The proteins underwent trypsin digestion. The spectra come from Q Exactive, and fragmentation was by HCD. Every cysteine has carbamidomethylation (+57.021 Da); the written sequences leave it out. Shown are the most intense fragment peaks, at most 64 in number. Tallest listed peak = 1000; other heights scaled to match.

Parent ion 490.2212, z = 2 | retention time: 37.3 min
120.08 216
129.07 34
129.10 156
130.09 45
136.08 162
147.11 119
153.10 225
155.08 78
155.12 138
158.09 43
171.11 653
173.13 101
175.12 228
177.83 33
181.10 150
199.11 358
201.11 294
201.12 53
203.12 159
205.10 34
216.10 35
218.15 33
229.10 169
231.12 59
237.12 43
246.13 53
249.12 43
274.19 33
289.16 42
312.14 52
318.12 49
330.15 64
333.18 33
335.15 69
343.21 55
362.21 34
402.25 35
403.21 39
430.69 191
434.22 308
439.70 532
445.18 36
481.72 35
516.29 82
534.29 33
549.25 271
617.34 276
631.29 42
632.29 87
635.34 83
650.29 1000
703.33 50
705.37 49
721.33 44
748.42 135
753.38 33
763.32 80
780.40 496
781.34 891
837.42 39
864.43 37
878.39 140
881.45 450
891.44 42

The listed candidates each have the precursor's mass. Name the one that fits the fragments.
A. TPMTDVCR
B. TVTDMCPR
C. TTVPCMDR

TPMTDVCR, candidate A. Tally of matched b and y ions: 10 for A, 4 for B and 3 for C.

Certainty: 99%
Peaks accounted for:
158.09: y1-NH3
171.11: a2
175.12: y1
181.10: b2-H2O
199.11: b2
201.11: internal PM-CO
229.10: internal PM
312.14: b3-H2O
318.12: y2-NH3
330.15: b3
335.15: y2
430.69: y7-H2O^2
434.22: y3
439.70: y7^2
445.18: internal PMTD
549.25: y4
632.29: y5-H2O
650.29: y5
763.32: y6-H2O
781.34: y6
878.39: y7